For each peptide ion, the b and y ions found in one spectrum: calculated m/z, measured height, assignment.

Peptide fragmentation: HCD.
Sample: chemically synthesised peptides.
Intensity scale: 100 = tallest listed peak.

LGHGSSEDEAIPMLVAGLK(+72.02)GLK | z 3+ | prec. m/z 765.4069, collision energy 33
147.113=58.2 [y1]
171.113=8.7 [b2]
260.197=15.1 [y2]
392.167=27.2 [b8++]
599.865=15.9 [y11++]
687.440=17.6 [y6]
758.477=25.7 [y7]
783.327=100.0 [b8]
857.545=19.6 [y8]
983.406=26.4 [b10]
1096.491=28.7 [b11]
1198.723=46.3 [y11]

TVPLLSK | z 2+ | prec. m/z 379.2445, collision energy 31
147.113=100.0 [y1]
201.123=14.5 [b2]
234.145=36.4 [y2]
298.176=34.5 [b3]
347.229=7.5 [y3]
411.260=31.0 [b4]
460.313=8.4 [y4]
524.344=15.8 [b5]
611.376=4.7 [b6]

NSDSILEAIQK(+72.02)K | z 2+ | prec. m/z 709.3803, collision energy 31
147.113=25.3 [y1]
202.082=76.5 [b2]
317.109=24.4 [b3]
347.229=48.2 [y2]
404.141=35.6 [b4]
451.271=0.2 [y7++]
475.287=27.0 [y3]
507.813=0.9 [y8++]
517.225=7.1 [b5]
551.329=1.2 [y9++]
588.372=32.8 [y4]
630.309=4.7 [b6]
652.359=0.2 [y11++]
659.409=49.4 [y5]
759.352=0.6 [b7]
788.451=60.0 [y6]
830.389=1.5 [b8]
901.535=100.0 [y7]
943.473=1.2 [b9]
1014.619=17.3 [y8]
1071.532=0.1 [b10]
1101.651=20.1 [y9]
1216.678=14.5 [y10]
1303.710=3.3 [y11]

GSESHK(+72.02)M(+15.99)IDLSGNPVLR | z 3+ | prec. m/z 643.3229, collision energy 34
145.061=7.6 [b2]
175.119=100.0 [y1]
242.666=12.9 [y4++]
288.203=22.0 [y2]
423.177=6.8 [b7++]
428.256=71.3 [y8++]
484.324=51.6 [y4]
537.232=7.7 [b9++]
593.774=18.5 [b10++]
598.367=12.9 [y5]
655.389=50.3 [y6]
698.310=10.0 [b6]
742.421=95.8 [y7]
827.933=18.0 [y14++]
845.346=20.4 [b7]
855.505=40.8 [y8]
958.430=12.0 [b8]
970.532=24.3 [y9]
1073.457=32.8 [b9]
1186.541=9.0 [b10]

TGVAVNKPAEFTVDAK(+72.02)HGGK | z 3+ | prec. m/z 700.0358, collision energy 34
131.081=11.3 [y3++]
147.113=29.0 [y1]
159.076=46.1 [b2]
204.134=5.6 [y2]
258.145=77.8 [b3]
261.156=25.4 [y3]
299.669=3.3 [y5++]
329.182=35.5 [b4]
392.701=11.3 [y7++]
398.215=52.9 [y4]
428.250=9.5 [b5]
442.235=8.0 [y8++]
492.759=6.1 [y9++]
542.293=10.3 [b6]
598.331=19.7 [y5]
669.368=43.7 [y6]
670.388=13.8 [b7]
714.859=24.5 [y13++]
715.370=16.5 [b14++]
778.907=17.6 [y14++]
784.395=76.0 [y7]
835.928=9.9 [y15++]
838.478=4.1 [b9]
883.463=45.8 [y8]
885.463=14.6 [y16++]
920.981=31.2 [y17++]
967.521=13.6 [b10]
970.515=3.8 [y18++]
984.511=34.7 [y9]
999.026=5.6 [y19++]
1114.589=7.3 [b11]
1131.579=26.0 [y10]
1215.637=4.7 [b12]
1260.622=12.5 [y11]
1331.659=9.8 [y12]
1428.712=100.0 [y13]
1429.732=61.0 [b14]

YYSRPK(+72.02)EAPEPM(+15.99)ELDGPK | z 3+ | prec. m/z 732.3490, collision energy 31
147.113=6.3 [y1]
244.166=0.4 [y2]
301.187=4.2 [y3]
327.134=9.6 [b2]
416.214=3.2 [y4]
434.222=1.9 [b6++]
451.718=6.6 [y8++]
498.743=1.4 [b7++]
516.239=0.3 [y9++]
529.298=1.3 [y5]
570.267=9.1 [b4]
582.788=2.8 [b9++]
600.284=9.6 [y11++]
647.309=0.9 [b10++]
805.376=0.5 [y7]
813.390=52.6 [y14++]
867.436=0.4 [b6]
902.429=11.5 [y8]
934.957=2.1 [y16++]
976.441=100.0 [b16++]
996.479=3.4 [b7]
1031.471=0.2 [y9]
1067.516=7.1 [b8]
1128.524=1.9 [y10]
1199.561=2.0 [y11]
1293.611=1.3 [b10]

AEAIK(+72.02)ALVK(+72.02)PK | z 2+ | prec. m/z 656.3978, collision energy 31
147.113=9.2 [y1]
201.087=79.0 [b2]
244.166=72.9 [y2]
272.124=100.0 [b3]
293.166=0.2 [b5++]
385.208=11.4 [b4]
444.282=46.6 [y3]
464.297=12.1 [y7++]
520.839=12.6 [y8++]
543.350=23.2 [y4]
556.358=2.3 [y9++]
585.324=6.9 [b5]
727.471=83.7 [y6]
769.445=5.8 [b7]
868.514=5.4 [b8]
927.587=70.7 [y7]
1040.671=13.3 [y8]
1068.630=0.5 [b9]
1111.708=11.8 [y9]

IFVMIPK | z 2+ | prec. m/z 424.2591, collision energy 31
147.113=10.1 [y1]
244.166=100.0 [y2]
261.160=25.6 [b2]
294.183=0.7 [y5++]
357.250=12.5 [y3]
360.228=4.5 [b3]
367.717=0.6 [y6++]
488.290=9.9 [y4]
491.269=4.5 [b4]
587.359=34.9 [y5]
734.427=24.6 [y6]

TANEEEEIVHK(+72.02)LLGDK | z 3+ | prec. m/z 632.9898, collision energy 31
147.113=63.5 [y1]
173.092=100.0 [b2]
262.140=12.5 [y2]
287.135=13.1 [b3]
319.161=19.2 [y3]
432.245=11.3 [y4]
545.329=13.9 [y5]
612.353=7.4 [y10++]
676.875=27.8 [y11++]
741.396=17.8 [y12++]
745.445=5.8 [y6]
805.917=51.7 [y13++]
862.939=71.8 [y14++]
882.504=60.8 [y7]
898.457=20.8 [y15++]
981.573=42.2 [y8]
1094.657=4.3 [y9]
1352.742=6.8 [y11]